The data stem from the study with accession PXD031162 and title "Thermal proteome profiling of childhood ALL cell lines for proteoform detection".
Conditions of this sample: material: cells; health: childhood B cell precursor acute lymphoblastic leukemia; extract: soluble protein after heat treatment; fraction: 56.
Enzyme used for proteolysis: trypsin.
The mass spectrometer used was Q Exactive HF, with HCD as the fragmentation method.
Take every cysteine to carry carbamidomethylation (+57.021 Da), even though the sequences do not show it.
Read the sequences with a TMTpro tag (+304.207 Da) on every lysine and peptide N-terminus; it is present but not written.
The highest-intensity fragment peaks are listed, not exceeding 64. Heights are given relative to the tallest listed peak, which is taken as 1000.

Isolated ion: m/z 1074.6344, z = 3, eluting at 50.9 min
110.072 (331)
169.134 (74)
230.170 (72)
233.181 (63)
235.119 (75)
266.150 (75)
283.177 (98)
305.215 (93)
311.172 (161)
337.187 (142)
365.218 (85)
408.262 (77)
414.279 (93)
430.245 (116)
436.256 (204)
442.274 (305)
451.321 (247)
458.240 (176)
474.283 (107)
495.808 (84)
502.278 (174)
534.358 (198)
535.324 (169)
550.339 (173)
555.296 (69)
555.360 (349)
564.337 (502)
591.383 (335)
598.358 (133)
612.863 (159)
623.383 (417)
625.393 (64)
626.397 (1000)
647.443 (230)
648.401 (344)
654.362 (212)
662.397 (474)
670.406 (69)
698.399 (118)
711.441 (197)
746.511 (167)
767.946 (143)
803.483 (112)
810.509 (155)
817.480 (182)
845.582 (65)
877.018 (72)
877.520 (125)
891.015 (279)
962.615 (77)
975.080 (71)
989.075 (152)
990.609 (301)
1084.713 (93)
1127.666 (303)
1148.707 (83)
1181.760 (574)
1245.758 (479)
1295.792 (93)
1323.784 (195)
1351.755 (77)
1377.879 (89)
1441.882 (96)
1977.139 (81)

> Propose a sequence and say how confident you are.
- HLAPPGLHPVPGGVFPVPPAAVVLM[+15.9949]K (very strong)

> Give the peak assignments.
b3 626.397
y9-CH4SO 1181.760
b8++ 564.337
y9 1245.758
b10++ 662.397
y9++ 623.383
b2 555.360
y9-CH4SO++ 591.383
H immonium 110.072
b1 442.274
b8 1127.666
b7 990.609
b15++ 891.015
y1 451.321
y3-CH4SO 647.443
PPAAV internal 436.256
y2-CH4SO 534.358
y3 711.441
b10 1323.784
b14++ 817.480
PGGVF internal 458.240
PPGLH internal 502.278
PPAAVV internal 535.324
y4-CH4SO 746.511
VPGG internal 311.172
b9++ 612.863
y4 810.509
b17++ 989.075
b13++ 767.946
PPAA internal 337.187
y2 598.358
b6 877.520
y11 1441.882
a10 1295.792
y8-CH4SO 1084.713
intact tag 305.215
a1 414.279
y11-CH4SO 1377.879
PPGL internal 365.218
b7++ 495.808
y8 1148.707
b17 1977.139
a7 962.615
APP internal 266.150
HP internal 235.119
PGGVFP internal 555.296
y5-CH4SO 845.582